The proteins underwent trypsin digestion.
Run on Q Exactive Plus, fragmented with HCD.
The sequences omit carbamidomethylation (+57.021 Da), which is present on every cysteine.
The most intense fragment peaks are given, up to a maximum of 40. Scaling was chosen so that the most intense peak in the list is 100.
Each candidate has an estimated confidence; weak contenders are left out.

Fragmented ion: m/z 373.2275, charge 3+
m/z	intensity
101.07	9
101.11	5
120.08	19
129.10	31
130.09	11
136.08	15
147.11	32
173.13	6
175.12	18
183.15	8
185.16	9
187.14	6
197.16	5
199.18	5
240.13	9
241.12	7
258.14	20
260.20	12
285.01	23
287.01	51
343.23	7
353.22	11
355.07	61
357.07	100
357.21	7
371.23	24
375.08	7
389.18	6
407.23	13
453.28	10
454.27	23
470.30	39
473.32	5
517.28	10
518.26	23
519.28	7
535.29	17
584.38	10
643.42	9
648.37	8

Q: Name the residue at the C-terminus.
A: Lysine, K.

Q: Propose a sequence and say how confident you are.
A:
* KELVLQM[Oxidation]LK (secure)

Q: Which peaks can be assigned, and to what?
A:
- 101.07: immonium Q
- 101.11: a1+
- 129.10: y1-H2O+
- 130.09: y1-NH3+
- 147.11: y1+
- 240.13: b2-H2O+
- 241.12: b2-NH3+
- 258.14: b2+
- 260.20: y2+
- 343.23: a3+
- 353.22: b3-H2O+
- 371.23: b3+
- 389.18: internal LQM[Oxidation]
- 407.23: y3+
- 470.30: b4+
- 517.28: y4-H2O+
- 518.26: y4-NH3+
- 535.29: y4+
- 584.38: y5-CH4SO+
- 648.37: y5+

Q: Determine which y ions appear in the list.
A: y1, y2, y3, y4 and y5.

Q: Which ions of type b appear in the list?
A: b2, b3 and b4.

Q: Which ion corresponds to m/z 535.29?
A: m/z 535.29 corresponds to y4+, i.e. the last 4 residues (QMLK), charge 1+.

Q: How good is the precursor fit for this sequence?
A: Referenced to the computed m/z of 373.2265, the error is +2.7 ppm.